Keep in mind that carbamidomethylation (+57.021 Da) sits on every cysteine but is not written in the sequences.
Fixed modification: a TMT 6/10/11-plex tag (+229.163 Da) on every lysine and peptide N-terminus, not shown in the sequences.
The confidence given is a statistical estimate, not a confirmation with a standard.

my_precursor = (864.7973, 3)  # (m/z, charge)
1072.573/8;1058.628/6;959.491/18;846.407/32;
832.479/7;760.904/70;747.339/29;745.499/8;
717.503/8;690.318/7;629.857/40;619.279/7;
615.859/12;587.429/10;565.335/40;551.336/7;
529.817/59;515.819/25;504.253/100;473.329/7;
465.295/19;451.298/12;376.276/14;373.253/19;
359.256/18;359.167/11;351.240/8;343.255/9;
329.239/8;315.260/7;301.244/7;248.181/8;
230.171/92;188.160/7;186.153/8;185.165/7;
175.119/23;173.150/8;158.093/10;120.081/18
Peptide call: KGTPSEAEFDIIVGADGANSR
Match confidence: very strong
Runners-up: none close
Molecular formula: C106[13C]8H184N28[15N]2O38
Monoisotopic mass: 2591.3597 Da
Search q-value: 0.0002
Precursor neutral mass: 2591.370 Da
Order not shown by the fragments: G2-T3, P4-S5, F9-D10, G17-S20
Matched peaks:
120.081,imm. F
158.093,y1-NH3
175.119,y1
230.171,whole tag
359.167,y3-NH3
373.253,b3^2+
465.295,b5^2+
504.253,y5
529.817,b6^2+
565.335,b7^2+
587.429,b1
619.279,y6
629.857,b8^2+
690.318,y7
717.503,a3
745.499,b3
747.339,y8
760.904,b10^2+
846.407,y9
959.491,y10
1058.628,b6
1072.573,y11

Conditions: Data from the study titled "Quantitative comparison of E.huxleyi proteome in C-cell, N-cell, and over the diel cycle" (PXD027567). Sample species: Emiliania huxleyi. Enzyme: trypsin. Mass spectrometer Q Exactive HF, fragmentation HCD.